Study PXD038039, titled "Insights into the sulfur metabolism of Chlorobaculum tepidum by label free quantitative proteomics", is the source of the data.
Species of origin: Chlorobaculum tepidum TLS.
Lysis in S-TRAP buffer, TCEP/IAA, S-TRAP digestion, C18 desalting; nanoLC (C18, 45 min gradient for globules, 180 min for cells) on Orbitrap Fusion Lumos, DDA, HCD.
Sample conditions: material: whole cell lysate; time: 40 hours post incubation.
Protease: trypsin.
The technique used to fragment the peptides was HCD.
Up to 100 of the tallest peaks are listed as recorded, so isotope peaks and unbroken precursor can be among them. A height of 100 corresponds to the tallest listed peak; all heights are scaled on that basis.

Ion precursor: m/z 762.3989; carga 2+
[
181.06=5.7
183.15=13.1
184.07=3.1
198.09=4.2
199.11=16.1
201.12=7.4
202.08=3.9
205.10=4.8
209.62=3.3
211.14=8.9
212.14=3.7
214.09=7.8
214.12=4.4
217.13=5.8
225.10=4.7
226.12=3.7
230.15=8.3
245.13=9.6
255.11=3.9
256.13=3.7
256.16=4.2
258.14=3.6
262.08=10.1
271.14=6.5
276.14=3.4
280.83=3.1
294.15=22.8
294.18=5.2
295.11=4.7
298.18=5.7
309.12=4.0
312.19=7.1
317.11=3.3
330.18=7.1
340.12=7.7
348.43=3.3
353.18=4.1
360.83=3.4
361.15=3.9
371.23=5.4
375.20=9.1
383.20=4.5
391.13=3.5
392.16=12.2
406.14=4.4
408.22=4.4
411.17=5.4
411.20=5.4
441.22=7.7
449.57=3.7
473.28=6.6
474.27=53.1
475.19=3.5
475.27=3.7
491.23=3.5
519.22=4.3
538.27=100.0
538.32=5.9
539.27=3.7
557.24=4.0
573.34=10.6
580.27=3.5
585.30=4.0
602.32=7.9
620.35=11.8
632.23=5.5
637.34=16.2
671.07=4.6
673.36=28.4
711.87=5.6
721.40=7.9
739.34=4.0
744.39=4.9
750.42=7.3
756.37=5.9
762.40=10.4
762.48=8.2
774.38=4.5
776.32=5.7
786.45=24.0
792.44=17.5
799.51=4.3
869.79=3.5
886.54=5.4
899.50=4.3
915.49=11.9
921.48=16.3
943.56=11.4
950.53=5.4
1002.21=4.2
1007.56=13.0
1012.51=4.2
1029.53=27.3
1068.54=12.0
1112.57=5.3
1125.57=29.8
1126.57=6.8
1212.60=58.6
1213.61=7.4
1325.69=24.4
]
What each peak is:
mz,ion
473.28,y4
620.35,y5 +F
721.40,y6 +T
792.44,y7 +A
921.48,y8 +E
1068.54,y9 +F
1125.57,y10 +G
1212.60,y11 +S
1325.69,y12 +L
711.87,y13²⁺ +P
199.11,b2 +TP
312.19,b3 +L
294.18,b3-H2O
585.30,b6-H2O
258.14,internal LSG
298.18,internal PLS
1126.57,y10 iso1
1213.61,y11 iso1
Putative peptide: TPLSGFEATFGLQR 0.99
Molecular formula: C69H106N18O21 | Monoisotopic mass: 1522.7780 Da | Intensity explained: 26% | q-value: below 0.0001 | Stretches of unproven order: G11-R14
Looks chimeric with: VGVNM[Oxidation]GSLIVPFM[Oxidation]K (2+), giving b3 256.16, y2 294.15, y3 441.22, y4 538.27, y5 637.34, y6 750.42, b8 774.38, y9 1007.56